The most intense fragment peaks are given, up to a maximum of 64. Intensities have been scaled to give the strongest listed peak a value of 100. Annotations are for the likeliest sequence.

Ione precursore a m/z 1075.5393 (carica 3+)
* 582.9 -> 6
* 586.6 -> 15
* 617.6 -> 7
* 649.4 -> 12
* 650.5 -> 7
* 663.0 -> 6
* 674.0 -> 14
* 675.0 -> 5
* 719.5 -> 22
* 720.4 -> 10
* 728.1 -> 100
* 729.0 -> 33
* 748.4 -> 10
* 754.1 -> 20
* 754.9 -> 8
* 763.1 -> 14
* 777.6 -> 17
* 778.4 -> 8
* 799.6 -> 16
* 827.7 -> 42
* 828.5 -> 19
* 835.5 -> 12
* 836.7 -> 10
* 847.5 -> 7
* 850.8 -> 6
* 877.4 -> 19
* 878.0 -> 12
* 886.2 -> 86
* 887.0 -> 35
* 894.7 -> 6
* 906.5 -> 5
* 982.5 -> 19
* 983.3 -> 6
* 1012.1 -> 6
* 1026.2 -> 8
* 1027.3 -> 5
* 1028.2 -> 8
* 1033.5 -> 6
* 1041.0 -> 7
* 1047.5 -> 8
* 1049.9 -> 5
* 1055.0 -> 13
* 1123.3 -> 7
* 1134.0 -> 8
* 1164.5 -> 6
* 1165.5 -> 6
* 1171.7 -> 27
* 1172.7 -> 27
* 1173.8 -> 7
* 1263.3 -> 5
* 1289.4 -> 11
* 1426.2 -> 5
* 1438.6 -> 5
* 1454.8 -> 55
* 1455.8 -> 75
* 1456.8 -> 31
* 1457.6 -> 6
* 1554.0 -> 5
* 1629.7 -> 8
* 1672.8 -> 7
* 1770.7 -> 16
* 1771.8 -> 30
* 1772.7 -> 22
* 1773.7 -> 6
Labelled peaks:
y4 649.4
y5 +V 748.4
y6 +V 847.5
y9 +PQV 1171.7
y9++ 586.6
y12 +PGE 1454.8
y12++ 728.1
y13 +V 1554.0
y13++ 777.6
y15++ +SF 894.7
b7 1033.5
b8 +M 1164.5
b11++ +C[+57.0215]LS 763.1
b13 +FV 1770.7
b13++ 886.2
b12-H2O++ 827.7
y4 M+1 650.5
b8 M+1 1165.5
Call: [+229.1629]-EISEGC[+57.0215]QMC[+57.0215]LSFVPGEPQVVVGTDK[+229.1629] (confidence 90%)
Monoisotopic mass: 3223.5969 Da; Share of listed intensity explained: 42%; Bonds covered: 10 of 24; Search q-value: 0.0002; Source protein: Chromosome-associated kinesin KIF4A (KIF4A, O95239); Position in protein: 23-47; Precursor neutral mass: 3223.596 Da

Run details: Sample source (organism): Homo sapiens. Experimental condition: fraction: 2. For digestion, trypsin was used. Note that the data were acquired on Orbitrap Fusion Lumos with CID fragmentation. MS2 resolution: low (0.5 m/z tolerance).